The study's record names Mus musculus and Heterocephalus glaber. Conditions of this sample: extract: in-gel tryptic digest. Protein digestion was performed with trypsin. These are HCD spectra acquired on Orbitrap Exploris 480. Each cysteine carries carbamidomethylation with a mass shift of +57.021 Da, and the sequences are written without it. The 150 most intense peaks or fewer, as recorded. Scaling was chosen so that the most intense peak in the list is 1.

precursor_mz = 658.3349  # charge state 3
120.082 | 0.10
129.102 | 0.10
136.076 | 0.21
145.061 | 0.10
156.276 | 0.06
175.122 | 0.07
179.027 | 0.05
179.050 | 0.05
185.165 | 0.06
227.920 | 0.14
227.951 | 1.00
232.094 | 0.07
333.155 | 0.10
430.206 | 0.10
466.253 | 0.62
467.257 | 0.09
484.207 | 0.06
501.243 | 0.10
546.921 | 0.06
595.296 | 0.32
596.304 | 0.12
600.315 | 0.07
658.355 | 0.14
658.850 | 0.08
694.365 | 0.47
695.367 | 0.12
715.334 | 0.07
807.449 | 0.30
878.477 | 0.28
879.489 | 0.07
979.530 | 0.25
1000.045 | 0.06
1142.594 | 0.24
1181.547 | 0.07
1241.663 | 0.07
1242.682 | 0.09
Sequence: SGSPANFAVYTALVEPHGR - near certain, 99%
Mods: none | Mass error: +1.3 ppm | Matched intensity: 62% | Cleavages seen: 11 of 18 | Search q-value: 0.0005 | Residues the ladder does not order: S1-G2, P4-A8, P16-G18
Explained peaks: 175.122 -> y1, 466.253 -> y4, 595.296 -> y5, 694.365 -> y6, 807.449 -> y7, 878.477 -> y8, 979.530 -> y9, 1142.594 -> y10, 1241.663 -> y11, 145.061 -> b2, 232.094 -> b3, 333.155 -> internal ANF, 501.243 -> internal PANFA, 600.315 -> internal PANFAV, 120.082 -> immonium F, 136.076 -> immonium Y, 467.257 -> y4 M+1, 596.304 -> y5 M+1, 695.367 -> y6 M+1